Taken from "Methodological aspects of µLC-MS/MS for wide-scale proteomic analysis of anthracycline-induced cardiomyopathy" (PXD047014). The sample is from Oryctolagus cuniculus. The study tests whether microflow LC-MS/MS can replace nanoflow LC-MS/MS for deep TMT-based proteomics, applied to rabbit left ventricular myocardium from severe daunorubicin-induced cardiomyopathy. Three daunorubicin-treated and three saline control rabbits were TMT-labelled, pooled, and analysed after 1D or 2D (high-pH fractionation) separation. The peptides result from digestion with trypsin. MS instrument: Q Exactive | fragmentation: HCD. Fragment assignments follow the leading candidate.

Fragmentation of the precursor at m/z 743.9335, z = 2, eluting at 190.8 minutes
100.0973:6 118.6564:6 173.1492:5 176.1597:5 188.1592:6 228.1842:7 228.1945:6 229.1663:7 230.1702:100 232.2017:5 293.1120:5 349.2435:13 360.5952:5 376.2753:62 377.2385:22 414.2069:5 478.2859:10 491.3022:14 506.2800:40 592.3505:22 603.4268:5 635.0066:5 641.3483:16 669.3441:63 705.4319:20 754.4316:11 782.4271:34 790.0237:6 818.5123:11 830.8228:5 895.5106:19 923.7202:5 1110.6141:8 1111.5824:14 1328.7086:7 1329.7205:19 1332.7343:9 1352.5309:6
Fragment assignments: 230.1702 (intact tag); 293.1120 (int. EY); 349.2435 (a1); 376.2753 (y1); 377.2385 (b1); 478.2859 (a2); 491.3022 (y2); 506.2800 (b2); 592.3505 (y3); 641.3483 (a3); 669.3441 (b3); 705.4319 (y4); 754.4316 (a4); 782.4271 (b4); 818.5123 (y5); 895.5106 (b5); 1110.6141 (y7); 1111.5824 (b7)
Best candidate: (+229.16)-FEYIITDK(+229.16) (firm)
Share of listed intensity explained: 79%
Protein: Enoyl-CoA hydratase, mitochondrial (ECHS1, G1SDD0)
Organism: Oryctolagus cuniculus
Precursor neutral mass: 1485.852 Da
Residues the ladder does not order: none